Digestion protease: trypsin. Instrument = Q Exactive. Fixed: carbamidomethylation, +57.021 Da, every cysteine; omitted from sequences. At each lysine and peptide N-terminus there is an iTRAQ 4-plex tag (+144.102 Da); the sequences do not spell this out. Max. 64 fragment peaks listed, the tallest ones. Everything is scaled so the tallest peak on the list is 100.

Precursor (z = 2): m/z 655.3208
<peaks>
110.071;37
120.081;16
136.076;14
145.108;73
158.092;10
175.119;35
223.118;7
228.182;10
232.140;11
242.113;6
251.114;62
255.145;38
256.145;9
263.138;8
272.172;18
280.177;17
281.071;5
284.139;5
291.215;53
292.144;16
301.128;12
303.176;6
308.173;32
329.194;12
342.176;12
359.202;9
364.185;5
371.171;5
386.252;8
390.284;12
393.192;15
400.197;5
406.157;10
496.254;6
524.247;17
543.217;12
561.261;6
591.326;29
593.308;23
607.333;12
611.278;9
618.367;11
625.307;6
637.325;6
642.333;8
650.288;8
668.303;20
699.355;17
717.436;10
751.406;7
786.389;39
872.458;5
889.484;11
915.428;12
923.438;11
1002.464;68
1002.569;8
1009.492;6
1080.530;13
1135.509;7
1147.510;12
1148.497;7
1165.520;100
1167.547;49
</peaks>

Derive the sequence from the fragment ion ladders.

The precursor ion (m/z 655.3208, charge 2+) has a neutral mass of 1308.627 Da.

y ions read from the C-terminal end; the starting point is water plus a proton (19.018):
y1 175.119: +156.101 = R
y2 272.172: +97.053 = P
y3 359.202: +87.030 = S
y5 642.333: +283.131 = a gap consistent with P + W
y6 699.355: +57.022 = G
y7 786.389: +87.034 = S
y8 915.428: +129.039 = E
y9 1002.464: +87.036 = S
How far from the last y ion to MH+? 307.17 = Y with the terminal +144.10

From the N-terminus, the b series, with one proton (1.007) as its origin:
b1 308.173: +307.166 = Y with the terminal +144.10
b3 524.247: +216.074 = a gap consistent with D + T, or E + S
b4 611.278: +87.031 = S
b5 668.303: +57.025 = G
b? 1135.509: +467.206 = a stretch that the mass alone does not identify
The whole peptide (MH+ - H2O) lies 156.11 above the last b ion, matching R

From these steps alone: YSESG(283.131 Da)SPR.

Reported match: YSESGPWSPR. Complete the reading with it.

Gap 283.131 -> PW (283.132)
The whole peptide comes to 1308.622 Da, against 1308.627 measured.

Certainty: near certain, 99%
Matched peaks: 145.108 tag ion, 1002.464 y9, 786.389 y7, 255.145 y2-NH3, 175.119 y1, 308.173 b1, 668.303 b5, 272.172 y2, 699.355 y6, 280.177 a1, 524.247 b3, 136.076 imm. Y, 915.428 y8, 342.176 y3-NH3, 158.092 y1-NH3, 611.278 b4, 359.202 y3, 650.288 b5-H2O, 642.333 y5, 1135.509 b9, 496.254 a3, 242.113 internal SGP, 625.307 y5-NH3, 371.171 internal PWS